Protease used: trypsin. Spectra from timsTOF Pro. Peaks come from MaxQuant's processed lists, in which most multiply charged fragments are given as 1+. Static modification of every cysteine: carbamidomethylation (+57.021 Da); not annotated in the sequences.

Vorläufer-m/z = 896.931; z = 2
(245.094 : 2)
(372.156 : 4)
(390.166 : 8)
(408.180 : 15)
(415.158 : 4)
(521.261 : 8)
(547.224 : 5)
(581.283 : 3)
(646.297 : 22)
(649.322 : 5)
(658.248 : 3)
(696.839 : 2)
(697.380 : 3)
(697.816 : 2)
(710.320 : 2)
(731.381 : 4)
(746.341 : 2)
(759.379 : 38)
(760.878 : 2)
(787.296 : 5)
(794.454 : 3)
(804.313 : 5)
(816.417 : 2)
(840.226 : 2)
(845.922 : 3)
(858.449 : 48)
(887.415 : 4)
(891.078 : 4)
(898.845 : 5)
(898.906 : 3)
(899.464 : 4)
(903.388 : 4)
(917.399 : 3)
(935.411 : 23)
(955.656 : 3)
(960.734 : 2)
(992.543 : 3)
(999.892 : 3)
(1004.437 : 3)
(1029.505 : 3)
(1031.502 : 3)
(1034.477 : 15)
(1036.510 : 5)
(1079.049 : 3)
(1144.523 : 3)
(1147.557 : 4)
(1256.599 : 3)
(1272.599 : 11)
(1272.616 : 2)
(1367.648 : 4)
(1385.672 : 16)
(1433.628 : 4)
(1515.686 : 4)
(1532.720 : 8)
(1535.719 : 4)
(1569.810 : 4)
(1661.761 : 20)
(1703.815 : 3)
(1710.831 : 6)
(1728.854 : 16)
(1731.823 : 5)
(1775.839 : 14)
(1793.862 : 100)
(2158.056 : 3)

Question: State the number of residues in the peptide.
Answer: The peptide has 15 residues.

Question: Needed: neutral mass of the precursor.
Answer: The expression (m/z − 1.00728) × 2 evaluates to 1791.847 Da.

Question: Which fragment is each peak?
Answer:
408.180	y3 +M(ox)EI
521.261	y4 +L
649.322	y5 +Q
935.411	y8 +GND
1034.477	y9 +V
1147.557	y10 +I
547.224	b4
646.297	b5 +V
759.379	b6 +I
858.449	b7 +V
1029.505	b9 +GN
1144.523	b10 +D
1272.599	b11 +Q
1385.672	b12 +L
1532.720	b13 +M(ox)
1661.761	b14 +E
390.166	y3-H2O
746.341	y6-H2O
917.399	y8-H2O
794.454	b7-CH4SO
1367.648	b12-H2O
1515.686	b13-NH3
731.381	a6
415.158	internal GNDQ

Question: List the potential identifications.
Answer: RM(ox)NEVIVGNDQLM(ox)EI (confidence 0.99)

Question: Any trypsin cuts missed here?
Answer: 1; cleavage was missed after R1.

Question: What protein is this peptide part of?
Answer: Translation initiation factor eIF2B subunit gamma (Eif2b3, B1AUN2), residues 438 to 452.